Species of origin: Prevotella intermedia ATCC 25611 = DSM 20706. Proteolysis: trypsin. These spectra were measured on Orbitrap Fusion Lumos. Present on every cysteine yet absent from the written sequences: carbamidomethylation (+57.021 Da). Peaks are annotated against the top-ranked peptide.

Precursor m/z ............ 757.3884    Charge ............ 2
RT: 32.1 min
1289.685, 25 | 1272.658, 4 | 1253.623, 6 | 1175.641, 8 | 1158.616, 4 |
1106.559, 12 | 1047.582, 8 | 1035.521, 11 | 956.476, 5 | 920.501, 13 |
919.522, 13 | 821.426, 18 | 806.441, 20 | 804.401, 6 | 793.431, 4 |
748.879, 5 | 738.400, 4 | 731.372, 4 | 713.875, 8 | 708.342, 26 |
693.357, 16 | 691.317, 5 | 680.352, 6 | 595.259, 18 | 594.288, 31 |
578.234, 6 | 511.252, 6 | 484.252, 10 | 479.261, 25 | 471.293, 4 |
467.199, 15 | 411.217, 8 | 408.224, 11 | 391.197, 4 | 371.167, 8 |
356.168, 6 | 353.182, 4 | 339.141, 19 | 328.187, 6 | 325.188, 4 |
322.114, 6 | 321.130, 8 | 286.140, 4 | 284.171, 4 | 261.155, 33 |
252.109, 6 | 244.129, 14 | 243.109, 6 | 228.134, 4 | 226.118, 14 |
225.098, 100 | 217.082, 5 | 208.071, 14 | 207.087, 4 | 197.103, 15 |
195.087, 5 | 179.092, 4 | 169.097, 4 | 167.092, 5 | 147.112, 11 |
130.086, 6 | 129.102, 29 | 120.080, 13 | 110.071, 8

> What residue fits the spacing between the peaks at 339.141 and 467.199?
The gap comes to 128.058. The residue that fits is glutamine (Q), residue mass 128.059.

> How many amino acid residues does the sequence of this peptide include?
It has 13 residues.

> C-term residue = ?
Lysine, i.e. K.

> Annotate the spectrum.
y1 = 147.112, y2 = 261.155, y3 = 408.224, y4 = 479.261, y5 = 594.288, y6 = 693.357, y7 = 806.441, y8 = 919.522, y9 = 1047.582, y10 = 1175.641, y11 = 1289.685, y12++ = 713.875, b2 = 225.098, b3 = 339.141, b4 = 467.199, b5 = 595.259, b6 = 708.342, b7 = 821.426, b7++ = 411.217, b8 = 920.501, b9 = 1035.521, b10 = 1106.559, b11 = 1253.623, y1-H2O = 129.102, y1-NH3 = 130.086, y2-NH3 = 244.129, y3-NH3 = 391.197, y10-NH3 = 1158.616, y11-NH3 = 1272.658, b2-H2O = 207.087, b3-H2O = 321.130, b3-NH3 = 322.114, b5-NH3 = 578.234, b6-NH3 = 691.317, b7-NH3 = 804.401, a2 = 197.103, a6 = 680.352, a7 = 793.431, prec-NH3++ = 748.879, internal-NQ = 243.109, internal-HN = 252.109, internal-VDA = 286.140, internal-LVD = 328.187, internal-NQQ = 371.167, internal-NQQL = 484.252, imm(H) = 110.071, imm(F) = 120.080

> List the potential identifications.
SHNQQLLVDAFNK, probability 0.99

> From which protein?
PhoH-like protein (CTI18_07220, A0A2G8IC93), residues 108 to 120 (not unique: other genes encoding it, 7).

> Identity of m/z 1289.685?
The annotation at m/z 1289.685 is y11, which stands for the last 11 residues (NQQLLVDAFNK), charge 1+.